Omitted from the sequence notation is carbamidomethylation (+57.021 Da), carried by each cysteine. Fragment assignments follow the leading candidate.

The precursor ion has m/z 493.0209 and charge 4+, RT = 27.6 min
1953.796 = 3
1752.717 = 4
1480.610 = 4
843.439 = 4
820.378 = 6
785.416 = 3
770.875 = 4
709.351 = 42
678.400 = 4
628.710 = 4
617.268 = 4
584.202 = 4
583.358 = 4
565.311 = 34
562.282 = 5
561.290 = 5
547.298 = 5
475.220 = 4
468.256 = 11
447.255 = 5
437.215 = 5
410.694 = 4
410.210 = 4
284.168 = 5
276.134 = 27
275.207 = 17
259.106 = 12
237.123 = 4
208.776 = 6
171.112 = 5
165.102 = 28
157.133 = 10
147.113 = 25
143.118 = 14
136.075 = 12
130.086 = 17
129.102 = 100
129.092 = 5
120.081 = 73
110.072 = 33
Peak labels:
- y1-H2O, 129.102
- y5, 565.311
- Imm-H, 110.072
- y1, 147.113
- y1-NH3, 130.086
- a2, 143.118
- y4, 468.256
- y2, 284.168
- y5-H2O, 547.298
- b2, 171.112
- y14-NH3++, 770.875
- b6, 583.358
- b16++, 843.439
- y6, 678.400
Candidate: VALKGNIETNHNLPPSHK (very likely)
Modified residues: none
Molecular formula: C86H141N27O26
Monoisotopic mass: 1968.0541 Da
Matched intensity: 47%
Backbone bonds with an ion: 7 of 17
Source protein: Isocitrate dehydrogenase [NAD] subunit gamma, mitochondrial (IDH3G, P51553)
Residues: 112-129
Species: Homo sapiens
Neutral mass: 1968.054 Da

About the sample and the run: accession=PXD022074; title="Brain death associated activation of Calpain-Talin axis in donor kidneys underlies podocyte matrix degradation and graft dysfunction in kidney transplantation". Sample from Homo sapiens. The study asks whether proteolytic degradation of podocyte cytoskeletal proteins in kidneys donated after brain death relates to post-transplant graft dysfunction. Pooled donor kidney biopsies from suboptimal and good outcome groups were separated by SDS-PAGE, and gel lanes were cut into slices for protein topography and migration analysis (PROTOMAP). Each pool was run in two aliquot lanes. Sample details: run type: fraction series; material: kidney cortex biopsy, pooled; fraction: gel slice 15. enzyme=trypsin. Note that the instrument was Q Exactive HF.